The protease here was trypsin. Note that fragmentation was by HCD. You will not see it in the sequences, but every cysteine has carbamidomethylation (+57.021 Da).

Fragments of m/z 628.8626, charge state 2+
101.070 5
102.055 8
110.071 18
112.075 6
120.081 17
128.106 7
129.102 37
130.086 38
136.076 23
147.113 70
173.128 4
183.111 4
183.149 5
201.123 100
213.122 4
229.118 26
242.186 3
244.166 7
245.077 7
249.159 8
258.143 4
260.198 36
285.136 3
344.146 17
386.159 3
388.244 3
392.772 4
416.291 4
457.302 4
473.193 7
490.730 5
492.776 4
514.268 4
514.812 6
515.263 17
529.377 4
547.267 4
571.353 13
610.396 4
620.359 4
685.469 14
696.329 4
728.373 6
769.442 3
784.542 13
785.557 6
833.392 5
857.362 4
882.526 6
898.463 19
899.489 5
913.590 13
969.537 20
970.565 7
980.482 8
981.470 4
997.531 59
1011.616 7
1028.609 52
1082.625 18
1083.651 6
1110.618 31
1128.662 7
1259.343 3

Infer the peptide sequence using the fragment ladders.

Charge 2+ and m/z 628.8626 put the neutral mass of the precursor at 1255.711 Da.

y series, read from the C-terminus, starting from water plus a proton (19.018):
y1 147.113: +128.095 = K
y2 260.198: +113.085 = L/I
y 416.291: +156.093 = maybe R, or G + V; order not shown
y 529.377: +113.086 = L/I
y 685.469: +156.092 = R
y 784.542: +99.073 = V
y 913.590: +129.048 = E
y 1028.609: +115.019 = D
Taking the last y ion from MH+ leaves 228.11 = maybe D + L/I, or E + V, or M + P; order not shown

b series (read from the N-terminus; start 1.007, a proton):
b2 229.118: +228.111 = maybe D + L/I, or E + V, or M + P; order not shown
b3 344.146: +115.028 = D
b4 473.193: +129.047 = E
b 898.463: +425.270 = a gap (residues unknown)
b 997.531: +99.068 = V
b 1110.618: +113.087 = L/I
MH+ minus water minus the last b ion: 128.09 = K

Joining the ladders at b 898.463 and y 416.291: 57.03 = G

Partial sequence: [228.111]DEVRLGVLK. L is written for L/I.

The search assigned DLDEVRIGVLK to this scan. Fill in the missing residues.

228.111 Da is DL, whose residues add up to 228.111.
The whole peptide comes to 1255.714 Da, against 1255.711 measured.

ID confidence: confident
Explained peaks: [(102.06, "immonium E"), (129.10, "y1-H2O"), (130.09, "y1-NH3"), (147.11, "y1"), (201.12, "a2"), (229.12, "b2"), (242.19, "y2-H2O"), (245.08, "internal DE"), (260.20, "y2"), (344.15, "b3"), (392.77, "y7++"), (416.29, "y4"), (457.30, "y8++"), (473.19, "b4"), (514.81, "y9++"), (529.38, "y5"), (571.35, "y10++"), (620.36, "prec-NH3++"), (685.47, "y6"), (784.54, "y7"), (898.46, "b8"), (913.59, "y8"), (969.54, "a9"), (997.53, "b9"), (1028.61, "y9"), (1082.63, "a10"), (1110.62, "b10")]